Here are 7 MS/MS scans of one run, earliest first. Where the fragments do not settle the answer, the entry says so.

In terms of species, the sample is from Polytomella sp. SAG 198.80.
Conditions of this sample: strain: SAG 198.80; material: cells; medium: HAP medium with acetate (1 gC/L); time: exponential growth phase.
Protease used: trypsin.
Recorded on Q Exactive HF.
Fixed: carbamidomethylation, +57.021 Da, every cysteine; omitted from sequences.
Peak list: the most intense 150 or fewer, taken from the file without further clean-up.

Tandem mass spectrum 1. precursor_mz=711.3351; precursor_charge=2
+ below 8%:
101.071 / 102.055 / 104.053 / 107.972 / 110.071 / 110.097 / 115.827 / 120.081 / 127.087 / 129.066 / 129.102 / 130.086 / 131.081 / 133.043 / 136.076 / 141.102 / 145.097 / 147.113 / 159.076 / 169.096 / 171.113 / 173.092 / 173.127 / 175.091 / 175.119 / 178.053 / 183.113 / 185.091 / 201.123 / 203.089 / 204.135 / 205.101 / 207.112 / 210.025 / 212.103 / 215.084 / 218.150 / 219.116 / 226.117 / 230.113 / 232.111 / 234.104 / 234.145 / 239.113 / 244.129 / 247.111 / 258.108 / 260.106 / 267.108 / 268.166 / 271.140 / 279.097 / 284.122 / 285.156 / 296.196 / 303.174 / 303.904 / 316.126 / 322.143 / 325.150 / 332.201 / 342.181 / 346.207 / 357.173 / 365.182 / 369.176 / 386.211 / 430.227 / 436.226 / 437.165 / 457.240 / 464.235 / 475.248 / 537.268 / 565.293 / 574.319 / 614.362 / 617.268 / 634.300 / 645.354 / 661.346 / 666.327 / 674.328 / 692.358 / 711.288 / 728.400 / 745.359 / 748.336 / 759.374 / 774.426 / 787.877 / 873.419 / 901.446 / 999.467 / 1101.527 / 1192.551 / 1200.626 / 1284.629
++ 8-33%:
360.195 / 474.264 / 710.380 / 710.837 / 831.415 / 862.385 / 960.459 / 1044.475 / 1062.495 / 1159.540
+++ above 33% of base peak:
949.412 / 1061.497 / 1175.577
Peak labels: 147.11 (y1), 218.15 (y2), 346.21 (y4), 475.25 (y5), 574.32 (y6), 645.35 (y7), 831.42 (y9), 960.46 (y10), 1061.50 (y11), 1192.55 (y12), 159.08 (b2), 230.11 (b3), 129.10 (y1-H2O), 130.09 (y1-NH3), 201.12 (y2-NH3), 457.24 (y5-H2O), 1044.48 (y11-NH3), 212.10 (b3-H2O), 131.08 (a2), 101.07 (int(GA-CO)), 129.07 (int(GA)), 171.11 (int(AV)), 258.11 (int(GEA)), 357.17 (int(GEAV)), 102.06 (imm. E), 104.05 (imm. M)
ID: SAAMTEGEAVEGAAK - confident
Mods: none
Theoretical neutral mass: 1420.6504 Da
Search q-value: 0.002
Another precursor seems to contribute: M(ox)VIISNNCPTTR (2+), giving 175.12 (y1), 247.11 (b2), 360.20 (b3), 474.26 (y4), 634.30 (y5), 748.34 (y6), 862.39 (y7), 949.41 (y8), 1062.50 (y9), 1175.58 (y10)

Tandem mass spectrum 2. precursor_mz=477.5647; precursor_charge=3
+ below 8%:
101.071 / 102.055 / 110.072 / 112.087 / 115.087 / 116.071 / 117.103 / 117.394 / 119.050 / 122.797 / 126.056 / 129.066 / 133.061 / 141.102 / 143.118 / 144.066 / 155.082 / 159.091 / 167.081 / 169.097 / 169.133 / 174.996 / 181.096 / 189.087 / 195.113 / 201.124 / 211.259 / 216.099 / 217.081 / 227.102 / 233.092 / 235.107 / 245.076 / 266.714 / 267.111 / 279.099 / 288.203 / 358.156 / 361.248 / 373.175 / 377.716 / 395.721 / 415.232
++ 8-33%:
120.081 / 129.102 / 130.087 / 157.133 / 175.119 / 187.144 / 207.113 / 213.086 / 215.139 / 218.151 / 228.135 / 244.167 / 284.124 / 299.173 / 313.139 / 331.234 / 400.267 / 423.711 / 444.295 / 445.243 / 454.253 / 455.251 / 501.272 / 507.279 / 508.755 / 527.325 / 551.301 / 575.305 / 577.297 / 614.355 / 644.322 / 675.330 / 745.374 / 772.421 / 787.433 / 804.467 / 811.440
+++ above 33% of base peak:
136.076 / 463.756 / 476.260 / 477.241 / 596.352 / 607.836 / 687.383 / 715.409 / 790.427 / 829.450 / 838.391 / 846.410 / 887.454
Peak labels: 218.15 (y2), 331.23 (y3), 575.31 (y5), 790.43 (y7), 395.72 (y7^2+), 279.10 (b2), 129.10 (y1-H2O), 130.09 (y1-NH3), 201.12 (y2-NH3), 772.42 (y7-H2O), 102.06 (imm. E), 120.08 (imm. F), 136.08 (imm. Y)
ID: YDTNFSKEDLAK - possible

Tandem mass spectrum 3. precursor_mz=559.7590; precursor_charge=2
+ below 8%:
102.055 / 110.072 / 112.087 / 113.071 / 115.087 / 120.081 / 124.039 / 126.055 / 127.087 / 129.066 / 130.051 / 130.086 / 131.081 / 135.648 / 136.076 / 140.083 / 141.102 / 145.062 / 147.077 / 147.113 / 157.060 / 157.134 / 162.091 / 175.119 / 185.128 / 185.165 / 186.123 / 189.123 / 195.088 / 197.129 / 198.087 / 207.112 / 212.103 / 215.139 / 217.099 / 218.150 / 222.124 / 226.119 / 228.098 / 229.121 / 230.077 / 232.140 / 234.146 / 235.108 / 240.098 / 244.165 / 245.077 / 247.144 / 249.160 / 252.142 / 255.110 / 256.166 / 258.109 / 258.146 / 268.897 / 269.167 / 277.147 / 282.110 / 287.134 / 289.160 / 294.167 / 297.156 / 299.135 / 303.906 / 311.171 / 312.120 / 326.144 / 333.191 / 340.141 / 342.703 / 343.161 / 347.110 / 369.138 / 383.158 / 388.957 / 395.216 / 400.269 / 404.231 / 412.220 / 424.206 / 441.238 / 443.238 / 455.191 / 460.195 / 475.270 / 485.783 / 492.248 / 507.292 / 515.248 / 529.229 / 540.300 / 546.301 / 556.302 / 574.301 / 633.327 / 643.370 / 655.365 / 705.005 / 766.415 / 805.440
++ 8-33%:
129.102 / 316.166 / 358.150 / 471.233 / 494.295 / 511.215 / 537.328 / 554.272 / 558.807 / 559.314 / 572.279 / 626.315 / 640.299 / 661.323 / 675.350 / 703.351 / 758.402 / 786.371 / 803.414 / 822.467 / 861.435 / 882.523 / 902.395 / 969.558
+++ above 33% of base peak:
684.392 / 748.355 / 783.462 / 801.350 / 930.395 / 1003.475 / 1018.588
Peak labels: 189.12 (y2), 195.09 (b2), 358.15 (b3), 471.23 (b4), 572.28 (b5), 801.35 (b7), 930.40 (b8), 529.23 (y5-H2O), 340.14 (b3-H2O), 554.27 (b5-H2O), 443.24 (a4), 902.40 (a8), 492.25 (int(YLTN)), 102.06 (imm. E), 110.07 (imm. H), 136.08 (imm. Y)
ID: HGYLTNDEVA - likely

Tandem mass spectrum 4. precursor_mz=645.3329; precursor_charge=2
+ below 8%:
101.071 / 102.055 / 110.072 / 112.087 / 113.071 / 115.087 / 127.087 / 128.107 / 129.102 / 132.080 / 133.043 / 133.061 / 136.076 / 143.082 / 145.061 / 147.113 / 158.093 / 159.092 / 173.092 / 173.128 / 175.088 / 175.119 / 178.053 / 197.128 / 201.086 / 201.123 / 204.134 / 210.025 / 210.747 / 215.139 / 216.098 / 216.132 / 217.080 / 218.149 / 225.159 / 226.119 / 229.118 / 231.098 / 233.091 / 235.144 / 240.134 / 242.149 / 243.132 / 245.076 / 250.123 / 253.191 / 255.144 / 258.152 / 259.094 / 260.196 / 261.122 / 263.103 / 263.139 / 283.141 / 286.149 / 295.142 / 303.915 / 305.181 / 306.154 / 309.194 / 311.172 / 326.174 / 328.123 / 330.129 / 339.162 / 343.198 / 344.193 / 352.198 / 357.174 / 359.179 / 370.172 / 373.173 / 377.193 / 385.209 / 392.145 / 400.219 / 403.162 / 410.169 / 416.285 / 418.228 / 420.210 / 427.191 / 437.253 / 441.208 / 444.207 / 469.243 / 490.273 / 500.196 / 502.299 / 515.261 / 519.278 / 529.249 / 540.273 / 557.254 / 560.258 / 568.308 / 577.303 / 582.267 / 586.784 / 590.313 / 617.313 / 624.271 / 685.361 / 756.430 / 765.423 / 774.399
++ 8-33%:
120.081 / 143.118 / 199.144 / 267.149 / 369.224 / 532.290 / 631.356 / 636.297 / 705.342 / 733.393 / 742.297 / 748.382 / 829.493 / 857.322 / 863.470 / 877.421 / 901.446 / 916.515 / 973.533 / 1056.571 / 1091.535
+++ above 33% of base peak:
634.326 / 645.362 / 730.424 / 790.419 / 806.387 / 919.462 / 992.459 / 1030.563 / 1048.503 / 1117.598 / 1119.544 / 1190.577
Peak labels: 147.11 (y1), 218.15 (y2), 418.23 (y4), 519.28 (y5), 590.31 (y6), 705.34 (y7), 806.39 (y8), 992.46 (y9), 1091.54 (y10), 199.14 (b2), 129.10 (y1-H2O), 201.12 (y2-NH3), 400.22 (y4-H2O), 102.06 (imm. E), 159.09 (imm. W)
ID: VVVWTDATEAAK - probable
Mods: none
Theoretical neutral mass: 1288.6663 Da
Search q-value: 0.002
Another precursor seems to contribute: GLSGGSVVVYPPR (2+), giving 175.12 (y1), 369.22 (y3), 532.29 (y4), 631.36 (y5), 730.42 (y6), 829.49 (y7), 1030.56 (y10), 1117.60 (y11)

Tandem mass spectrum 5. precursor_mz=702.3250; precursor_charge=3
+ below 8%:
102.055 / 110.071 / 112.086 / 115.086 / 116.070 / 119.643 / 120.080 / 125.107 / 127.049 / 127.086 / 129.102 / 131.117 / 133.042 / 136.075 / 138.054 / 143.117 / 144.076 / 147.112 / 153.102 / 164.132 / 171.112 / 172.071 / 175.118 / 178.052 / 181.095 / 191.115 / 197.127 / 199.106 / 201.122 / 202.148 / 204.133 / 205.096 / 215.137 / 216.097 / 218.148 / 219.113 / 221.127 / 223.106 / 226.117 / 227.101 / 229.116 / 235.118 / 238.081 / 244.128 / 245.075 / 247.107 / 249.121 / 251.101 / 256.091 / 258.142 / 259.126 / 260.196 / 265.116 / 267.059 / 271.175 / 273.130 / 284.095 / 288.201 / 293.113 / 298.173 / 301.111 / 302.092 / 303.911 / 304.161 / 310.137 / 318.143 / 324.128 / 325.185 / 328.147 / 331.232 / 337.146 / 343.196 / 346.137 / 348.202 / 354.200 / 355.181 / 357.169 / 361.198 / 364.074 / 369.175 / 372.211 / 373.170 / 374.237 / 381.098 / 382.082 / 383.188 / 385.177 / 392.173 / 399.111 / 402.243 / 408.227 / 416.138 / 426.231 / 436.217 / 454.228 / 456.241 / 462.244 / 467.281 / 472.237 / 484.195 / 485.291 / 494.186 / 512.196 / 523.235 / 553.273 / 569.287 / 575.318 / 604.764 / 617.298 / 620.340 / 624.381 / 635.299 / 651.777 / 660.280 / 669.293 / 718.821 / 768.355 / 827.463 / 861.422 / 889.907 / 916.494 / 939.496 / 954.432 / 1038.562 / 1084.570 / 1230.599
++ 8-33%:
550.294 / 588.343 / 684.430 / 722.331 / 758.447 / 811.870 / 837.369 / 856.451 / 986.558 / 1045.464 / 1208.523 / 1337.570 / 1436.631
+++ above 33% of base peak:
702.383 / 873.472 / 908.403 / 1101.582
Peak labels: no assignments
ID: no confident match

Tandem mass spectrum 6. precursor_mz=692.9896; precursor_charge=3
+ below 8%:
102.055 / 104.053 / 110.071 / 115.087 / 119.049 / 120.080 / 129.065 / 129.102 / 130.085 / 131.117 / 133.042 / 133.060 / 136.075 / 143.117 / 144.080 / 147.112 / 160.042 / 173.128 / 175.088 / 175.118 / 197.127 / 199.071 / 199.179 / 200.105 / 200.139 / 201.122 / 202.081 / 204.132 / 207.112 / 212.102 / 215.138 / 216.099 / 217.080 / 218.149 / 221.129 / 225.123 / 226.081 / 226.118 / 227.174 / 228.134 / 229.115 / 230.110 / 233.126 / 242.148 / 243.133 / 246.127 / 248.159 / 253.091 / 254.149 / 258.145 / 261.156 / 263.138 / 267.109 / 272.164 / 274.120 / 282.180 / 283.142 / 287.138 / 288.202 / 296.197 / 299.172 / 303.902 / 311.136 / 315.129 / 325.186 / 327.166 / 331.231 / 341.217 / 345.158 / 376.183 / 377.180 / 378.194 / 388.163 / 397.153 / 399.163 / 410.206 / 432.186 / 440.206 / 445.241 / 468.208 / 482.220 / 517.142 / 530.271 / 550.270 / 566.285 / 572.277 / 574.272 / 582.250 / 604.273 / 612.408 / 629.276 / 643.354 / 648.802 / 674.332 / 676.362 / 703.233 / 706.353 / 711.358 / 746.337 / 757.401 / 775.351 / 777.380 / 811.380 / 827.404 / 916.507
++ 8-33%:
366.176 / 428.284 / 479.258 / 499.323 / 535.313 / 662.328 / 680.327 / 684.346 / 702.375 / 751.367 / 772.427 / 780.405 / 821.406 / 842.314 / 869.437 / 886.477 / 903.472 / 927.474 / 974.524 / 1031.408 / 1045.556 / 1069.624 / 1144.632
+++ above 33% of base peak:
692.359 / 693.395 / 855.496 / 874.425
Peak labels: no assignments
ID: no confident match

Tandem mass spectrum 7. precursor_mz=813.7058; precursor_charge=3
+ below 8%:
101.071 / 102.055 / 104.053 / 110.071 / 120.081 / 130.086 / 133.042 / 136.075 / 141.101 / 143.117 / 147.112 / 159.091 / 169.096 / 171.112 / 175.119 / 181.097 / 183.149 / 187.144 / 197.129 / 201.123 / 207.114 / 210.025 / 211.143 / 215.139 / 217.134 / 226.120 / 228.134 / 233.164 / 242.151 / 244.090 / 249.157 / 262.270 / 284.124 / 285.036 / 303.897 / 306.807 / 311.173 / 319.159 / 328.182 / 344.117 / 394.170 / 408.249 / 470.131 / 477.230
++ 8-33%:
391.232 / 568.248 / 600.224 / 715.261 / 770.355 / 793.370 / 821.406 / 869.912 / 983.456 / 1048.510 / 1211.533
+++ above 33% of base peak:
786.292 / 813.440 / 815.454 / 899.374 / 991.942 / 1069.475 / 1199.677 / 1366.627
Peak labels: no assignments
ID: no peptide assigned